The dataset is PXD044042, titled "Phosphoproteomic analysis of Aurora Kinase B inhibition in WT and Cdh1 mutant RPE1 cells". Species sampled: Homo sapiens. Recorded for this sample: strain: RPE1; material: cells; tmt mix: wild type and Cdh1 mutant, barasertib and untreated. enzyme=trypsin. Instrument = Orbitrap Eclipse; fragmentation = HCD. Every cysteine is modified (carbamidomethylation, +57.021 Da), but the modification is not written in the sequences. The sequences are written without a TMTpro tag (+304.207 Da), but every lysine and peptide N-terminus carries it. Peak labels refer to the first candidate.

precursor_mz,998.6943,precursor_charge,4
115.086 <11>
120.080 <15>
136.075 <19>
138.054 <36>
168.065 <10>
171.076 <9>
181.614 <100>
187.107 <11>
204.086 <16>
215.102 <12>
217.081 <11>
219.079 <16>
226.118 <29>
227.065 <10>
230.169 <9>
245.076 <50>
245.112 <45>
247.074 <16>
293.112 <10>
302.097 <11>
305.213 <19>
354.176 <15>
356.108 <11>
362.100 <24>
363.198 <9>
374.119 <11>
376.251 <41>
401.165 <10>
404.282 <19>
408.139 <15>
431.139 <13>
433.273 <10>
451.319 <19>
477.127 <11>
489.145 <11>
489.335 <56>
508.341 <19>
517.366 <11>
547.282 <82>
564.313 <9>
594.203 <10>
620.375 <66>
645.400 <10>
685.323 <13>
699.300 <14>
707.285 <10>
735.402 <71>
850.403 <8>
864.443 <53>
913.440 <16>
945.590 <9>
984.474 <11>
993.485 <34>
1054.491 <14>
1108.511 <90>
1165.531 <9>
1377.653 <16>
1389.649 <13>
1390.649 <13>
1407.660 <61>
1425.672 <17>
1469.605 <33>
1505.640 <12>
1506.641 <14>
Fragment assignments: 363.20 y3 +TSR; 547.28 y5 +PS; 1505.64 y13; 376.25 b1 +A; 489.34 b2 +L; 620.38 b3 +M; 735.40 b4 +D; 864.44 b5 +E; 993.49 b6 +E; 1108.51 b7 +D; 1469.61 b10 +MDD; 850.40 y8-H3PO4; 1054.49 y10-H3PO4; 1407.66 y13-H3PO4; 187.11 int(DV-CO); 215.10 int(DV); 217.08 int(DE-CO); 219.08 int(MD-CO); 226.12 int(PQ); 227.07 int(DE-H2O); 245.08 int(DE); 247.07 int(MD); 293.11 int(EY); 302.10 int(DAD); 354.18 int(PQQ); 356.11 int(DEE-H2O); 362.10 int(DMD); 374.12 int(DEE); 401.17 int(VDAD); 408.14 int(DEY); 431.14 int(DADE); 477.13 int(DMDD); 489.15 int(DEED); 120.08 Imm-F; 136.08 Imm-Y; 305.21 tag ion; 1506.64 y13 iso1
Ranked matches:
- ALMDEEDMDDVVDADEYLIPQQGFFSS[Phospho]PSTSR (confidence 70%)
- ALMDEEDMDDVVDADEYLIPQQGFFS[Phospho]SPSTSR (confidence 20%)
Positional isomers that this scan does not fully resolve.
Protein match: Epidermal growth factor receptor (EGFR, P00533); Protein positions: 1000-1031; Observed mass: 3990.748 Da